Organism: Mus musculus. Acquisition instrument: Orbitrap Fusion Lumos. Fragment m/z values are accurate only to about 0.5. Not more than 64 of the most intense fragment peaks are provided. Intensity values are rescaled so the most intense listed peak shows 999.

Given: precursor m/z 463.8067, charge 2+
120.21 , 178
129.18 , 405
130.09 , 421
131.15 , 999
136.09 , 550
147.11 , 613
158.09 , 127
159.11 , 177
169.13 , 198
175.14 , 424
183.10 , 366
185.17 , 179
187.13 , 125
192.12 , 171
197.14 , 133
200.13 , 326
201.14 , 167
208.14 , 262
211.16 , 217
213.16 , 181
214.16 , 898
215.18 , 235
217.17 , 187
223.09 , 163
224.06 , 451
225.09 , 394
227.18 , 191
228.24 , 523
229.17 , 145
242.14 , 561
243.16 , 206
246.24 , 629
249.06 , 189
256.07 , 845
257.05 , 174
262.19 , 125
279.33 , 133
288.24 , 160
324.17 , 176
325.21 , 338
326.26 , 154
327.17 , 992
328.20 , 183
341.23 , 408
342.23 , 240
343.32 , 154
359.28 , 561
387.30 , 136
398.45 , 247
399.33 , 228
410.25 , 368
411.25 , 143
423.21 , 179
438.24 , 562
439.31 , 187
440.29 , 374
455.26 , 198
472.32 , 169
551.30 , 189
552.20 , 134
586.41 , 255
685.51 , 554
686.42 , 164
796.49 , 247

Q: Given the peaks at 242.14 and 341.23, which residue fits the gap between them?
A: A difference of 99.09 is observed; it matches valine (V), residue mass 99.07.

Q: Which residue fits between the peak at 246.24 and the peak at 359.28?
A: For a gap of 113.04, the match is leucine or isoleucine (L/I), with residue mass 113.08.

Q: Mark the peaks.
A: y1 147.11, y2 246.24, y3 359.28, y4 472.32, y5 586.41, y6 685.51, b2 242.14, b3 341.23, b4 455.26, y1-H2O 129.18, y7-NH3 796.49, b2-H2O 224.06, b3-NH3 324.17, b5-NH3 551.30, a2 214.16, y6 iso1 686.42

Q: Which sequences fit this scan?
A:
1. LQVNILVK (0.90)

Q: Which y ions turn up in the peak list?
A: y1, y2, y3, y4, y5 and y6.

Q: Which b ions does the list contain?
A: b2, b3 and b4.

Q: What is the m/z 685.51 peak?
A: The peak at m/z 685.51 is y6: the last 6 residues (VNILVK), charge 1+.